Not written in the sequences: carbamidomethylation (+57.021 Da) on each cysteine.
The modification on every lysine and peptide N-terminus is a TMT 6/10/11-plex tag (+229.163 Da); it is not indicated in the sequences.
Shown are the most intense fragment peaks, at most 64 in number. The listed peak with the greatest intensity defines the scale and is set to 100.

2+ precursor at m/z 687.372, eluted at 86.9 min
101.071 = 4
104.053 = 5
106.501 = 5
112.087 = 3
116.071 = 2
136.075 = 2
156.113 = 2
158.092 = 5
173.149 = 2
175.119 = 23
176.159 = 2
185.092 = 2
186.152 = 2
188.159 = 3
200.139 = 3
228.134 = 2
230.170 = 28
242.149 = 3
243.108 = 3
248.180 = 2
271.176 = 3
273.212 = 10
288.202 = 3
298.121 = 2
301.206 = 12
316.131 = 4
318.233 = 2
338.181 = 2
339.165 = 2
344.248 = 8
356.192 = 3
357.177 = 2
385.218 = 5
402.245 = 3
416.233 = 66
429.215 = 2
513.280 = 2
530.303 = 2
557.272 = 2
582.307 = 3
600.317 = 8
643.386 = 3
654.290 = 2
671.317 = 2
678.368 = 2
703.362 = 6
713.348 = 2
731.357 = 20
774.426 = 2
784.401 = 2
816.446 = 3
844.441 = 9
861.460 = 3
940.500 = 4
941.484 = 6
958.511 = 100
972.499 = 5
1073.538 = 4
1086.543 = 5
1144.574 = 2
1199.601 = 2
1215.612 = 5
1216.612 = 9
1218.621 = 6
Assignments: {"y1": 175.119, "y2": 288.202, "y3": 402.245, "y4": 530.303, "y5": 643.386, "y6": 774.426, "y7": 861.460, "y8": 958.511, "y9": 1073.538, "b1": 301.206, "b2": 416.233, "b4": 600.317, "b5": 731.357, "b6": 844.441, "b7": 972.499, "b8": 1086.543, "y1-NH3": 158.092, "y2-NH3": 271.176, "y3-NH3": 385.218, "y8-H2O": 940.500, "y8-NH3": 941.484, "b4-H2O": 582.307, "b5-H2O": 713.348, "a1": 273.212, "a5": 703.362, "a6": 816.446, "parent-H2O 2+": 678.368, "int PS": 185.092, "int NL-CO": 200.139, "int NL": 228.134, "int LQ": 242.149, "int QN": 243.108, "int PSM-H2O": 298.121, "int PSM": 316.131, "int LQN": 356.192, "int PSML": 429.215, "int PSMLQ": 557.272, "int PSMLQN": 671.317, "imm(Q)": 101.071, "imm(M)": 104.053, "imm(R-NH3)": 112.087, "intact tag": 230.170}
Peptide call: ADPSMLQNLR
Est. probability: 99%
Modified residues: only the fixed ones | Chemical formula: C55[13C]4H101N16[15N]O18S | Intensity explained: 85% | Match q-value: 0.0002 | Protein's organism: Mus musculus | Precursor neutral mass: 1372.729 Da | Residues whose order the peaks leave open: none

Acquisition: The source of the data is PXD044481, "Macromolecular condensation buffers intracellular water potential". Derived from Mus musculus. Sample details: material: primary lung fibroblasts; tmt channels: control, hypoosmotic, hyperosmotic, low temperature, high temperature (duplicates) mixed in one run. Digestion of the proteins employed trypsin. The mass spectrometer used was Q Exactive, with HCD as the fragmentation method.